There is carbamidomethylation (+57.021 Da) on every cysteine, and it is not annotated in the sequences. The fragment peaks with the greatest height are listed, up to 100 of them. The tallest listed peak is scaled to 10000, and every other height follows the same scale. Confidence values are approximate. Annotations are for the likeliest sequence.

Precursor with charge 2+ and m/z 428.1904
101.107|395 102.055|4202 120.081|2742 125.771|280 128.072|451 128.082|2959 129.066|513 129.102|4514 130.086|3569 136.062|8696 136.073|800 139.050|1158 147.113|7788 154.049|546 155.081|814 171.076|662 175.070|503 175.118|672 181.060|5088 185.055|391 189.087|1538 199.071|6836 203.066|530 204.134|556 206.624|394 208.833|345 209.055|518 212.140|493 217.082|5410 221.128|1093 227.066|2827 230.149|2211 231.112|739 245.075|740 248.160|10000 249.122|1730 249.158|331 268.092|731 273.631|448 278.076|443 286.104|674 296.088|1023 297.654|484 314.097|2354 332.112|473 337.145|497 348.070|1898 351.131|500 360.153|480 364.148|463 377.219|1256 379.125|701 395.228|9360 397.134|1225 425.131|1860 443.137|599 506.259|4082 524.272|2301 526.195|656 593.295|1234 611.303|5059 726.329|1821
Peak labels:
m/z 147.11: y1
m/z 248.16: y2
m/z 395.23: y3
m/z 524.27: y4
m/z 611.30: y5
m/z 726.33: y6
m/z 245.08: b2
m/z 332.11: b3
m/z 129.10: y1-H2O
m/z 130.09: y1-NH3
m/z 230.15: y2-H2O
m/z 377.22: y3-H2O
m/z 506.26: y4-H2O
m/z 593.30: y5-H2O
m/z 227.07: b2-H2O
m/z 314.10: b3-H2O
m/z 443.14: b4-H2O
m/z 102.06: a1
m/z 217.08: a2
m/z 175.07: int DS-CO
m/z 185.06: int DS-H2O
m/z 203.07: int DS
m/z 221.13: int FT-CO
m/z 231.11: int FT-H2O
m/z 249.12: int FT
m/z 364.15: int SEF
m/z 101.11: imm. K
m/z 120.08: imm. F
Sequence: EDSEFTK [very high, 99%]
Modified residues: none
Elemental formula: C36H54N8O16
Theoretical neutral mass: 854.3658 Da
Cleavages seen: 6 of 6
Observed mass: 854.366 Da

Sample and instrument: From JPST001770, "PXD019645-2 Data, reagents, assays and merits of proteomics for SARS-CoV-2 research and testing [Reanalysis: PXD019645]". Enzyme used for proteolysis: trypsin. The peptides were measured on Orbitrap Fusion Lumos.